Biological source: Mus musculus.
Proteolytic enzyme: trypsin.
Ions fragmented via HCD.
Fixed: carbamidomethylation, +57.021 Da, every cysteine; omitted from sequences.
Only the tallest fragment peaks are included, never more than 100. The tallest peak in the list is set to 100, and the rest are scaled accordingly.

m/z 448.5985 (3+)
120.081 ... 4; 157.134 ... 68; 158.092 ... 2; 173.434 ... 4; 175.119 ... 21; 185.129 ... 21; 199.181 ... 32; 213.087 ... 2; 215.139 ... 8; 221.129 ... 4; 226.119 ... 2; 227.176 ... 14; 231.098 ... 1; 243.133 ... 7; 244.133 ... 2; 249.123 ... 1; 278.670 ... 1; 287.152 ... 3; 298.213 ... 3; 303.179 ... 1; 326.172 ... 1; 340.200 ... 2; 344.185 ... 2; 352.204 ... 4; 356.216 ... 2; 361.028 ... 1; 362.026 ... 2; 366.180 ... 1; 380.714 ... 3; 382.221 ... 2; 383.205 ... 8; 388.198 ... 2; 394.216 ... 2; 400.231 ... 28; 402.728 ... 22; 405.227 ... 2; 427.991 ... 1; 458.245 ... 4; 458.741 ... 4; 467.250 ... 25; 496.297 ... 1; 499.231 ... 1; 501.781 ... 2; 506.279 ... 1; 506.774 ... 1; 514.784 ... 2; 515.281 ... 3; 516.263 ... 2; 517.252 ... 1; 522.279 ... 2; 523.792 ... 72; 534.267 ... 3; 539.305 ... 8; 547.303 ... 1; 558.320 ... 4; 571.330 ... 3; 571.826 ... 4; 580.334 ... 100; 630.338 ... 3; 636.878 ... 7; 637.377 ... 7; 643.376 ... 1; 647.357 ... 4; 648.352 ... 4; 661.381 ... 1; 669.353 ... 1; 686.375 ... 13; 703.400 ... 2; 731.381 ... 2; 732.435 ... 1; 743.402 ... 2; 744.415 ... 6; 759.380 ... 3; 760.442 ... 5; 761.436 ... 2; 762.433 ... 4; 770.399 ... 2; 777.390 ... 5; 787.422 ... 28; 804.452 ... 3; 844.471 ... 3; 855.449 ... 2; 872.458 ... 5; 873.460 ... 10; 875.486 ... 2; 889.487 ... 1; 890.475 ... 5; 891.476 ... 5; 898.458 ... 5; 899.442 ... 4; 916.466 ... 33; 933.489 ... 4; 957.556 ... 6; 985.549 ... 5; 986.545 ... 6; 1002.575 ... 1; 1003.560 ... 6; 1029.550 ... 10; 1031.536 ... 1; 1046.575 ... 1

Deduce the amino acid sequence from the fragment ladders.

For precursor m/z 448.5985 and charge 3+: neutral mass 1342.774 Da.

y series | from C-terminus | start H2O + H+ (19.018):
y1 175.119: +156.101 = R
y2 303.179: +128.060 = Q
y3 400.231: +97.052 = P
y5 703.400: +303.169 = a gap, perhaps F + R
y6 804.452: +101.052 = T
y7 933.489: +129.037 = E
y8 1046.575: +113.086 = L/I
From the final y ion to the full peptide (MH+): 297.21 = a gap, left open

b ladder (N-terminus first), start = proton (1.007):
b2 185.129: +184.122 = a gap, perhaps A + L/I
b3 298.213: +113.084 = L/I

Partial sequence: {184.122}LLET{303.169}PQR. Any L could be I.

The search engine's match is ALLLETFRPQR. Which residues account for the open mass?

184.122: AL, 184.121 by calculation
303.169: FR, 303.170 by calculation
The peptide's calculated mass is 1342.772 Da.

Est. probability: 99%
Fragment annotation: 175.119 (y1); 303.179 (y2); 400.231 (y3); 278.670 (y4^2+); 703.400 (y5); 352.204 (y5^2+); 804.452 (y6); 402.728 (y6^2+); 933.489 (y7); 467.250 (y7^2+); 1046.575 (y8); 523.792 (y8^2+); 580.334 (y9^2+); 636.878 (y10^2+); 185.129 (b2); 298.213 (b3); 158.092 (y1-NH3); 382.221 (y3-H2O); 383.205 (y3-NH3); 539.305 (y4-NH3); 686.375 (y5-NH3); 787.422 (y6-NH3); 394.216 (y6-NH3^2+); 916.466 (y7-NH3); 458.245 (y7-H2O^2+); 458.741 (y7-NH3^2+); 1029.550 (y8-NH3); 514.784 (y8-H2O^2+); 515.281 (y8-NH3^2+); 571.330 (y9-H2O^2+); 571.826 (y9-NH3^2+); 157.134 (a2); 199.181 (internal LL-CO); 213.087 (internal ET-H2O); 215.139 (internal LE-CO); 221.129 (internal TF-CO); 226.119 (internal PQ); 227.176 (internal LL); 231.098 (internal ET); 243.133 (internal LE); 249.123 (internal TF); 326.172 (internal LET-H2O); 344.185 (internal LET); 356.216 (internal LLE); 405.227 (internal TFR); 534.267 (internal ETFR); 120.081 (imm F); 637.377 (y10^2+ 13C)